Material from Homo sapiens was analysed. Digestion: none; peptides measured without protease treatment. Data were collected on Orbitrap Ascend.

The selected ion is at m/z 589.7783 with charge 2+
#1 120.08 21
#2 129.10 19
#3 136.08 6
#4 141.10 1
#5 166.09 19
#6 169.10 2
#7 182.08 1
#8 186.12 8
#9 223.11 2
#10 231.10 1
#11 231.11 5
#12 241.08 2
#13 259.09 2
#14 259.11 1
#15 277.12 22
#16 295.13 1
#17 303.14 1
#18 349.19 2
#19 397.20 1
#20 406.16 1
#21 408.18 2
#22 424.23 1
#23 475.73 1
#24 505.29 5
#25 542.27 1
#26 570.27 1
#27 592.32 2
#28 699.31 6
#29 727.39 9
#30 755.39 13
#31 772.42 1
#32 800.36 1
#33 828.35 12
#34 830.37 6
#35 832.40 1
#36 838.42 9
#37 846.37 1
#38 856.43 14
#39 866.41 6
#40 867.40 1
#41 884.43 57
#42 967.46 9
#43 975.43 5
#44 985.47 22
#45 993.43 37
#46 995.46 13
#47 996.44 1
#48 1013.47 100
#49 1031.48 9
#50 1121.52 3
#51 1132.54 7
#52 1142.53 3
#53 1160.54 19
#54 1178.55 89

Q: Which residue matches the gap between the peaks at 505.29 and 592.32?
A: The peaks are 87.03 apart, matching serine (S) with residue mass 87.03.

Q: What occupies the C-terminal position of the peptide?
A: Phenylalanine [F].

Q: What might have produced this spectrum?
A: GKYRSYEEF
Chance of being right: 99%

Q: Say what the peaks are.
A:
ion	m/z
y1 +F	166.09
y2 +E	295.13
y6	830.37
y7 +Y	993.43
y8 +K	1121.52
b2 +GK	186.12
b3 +Y	349.19
b4 +R	505.29
b5 +S	592.32
b6 +Y	755.39
b7 +E	884.43
b8 +E	1013.47
y2-H2O	277.12
y3-H2O	406.16
y7-H2O	975.43
b2-NH3	169.10
b7-H2O	866.41
b7-NH3	867.40
b8-H2O	995.46
b8-NH3	996.44
a6	727.39
a7	856.43
a8	985.47
prec	1178.55
int EE-CO	231.10
int EE-H2O	241.08
int EE	259.09
int YRSY	570.27
immonium F	120.08
immonium Y	136.08

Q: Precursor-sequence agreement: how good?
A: Theoretical m/z 589.7775; mass error +1.4 ppm.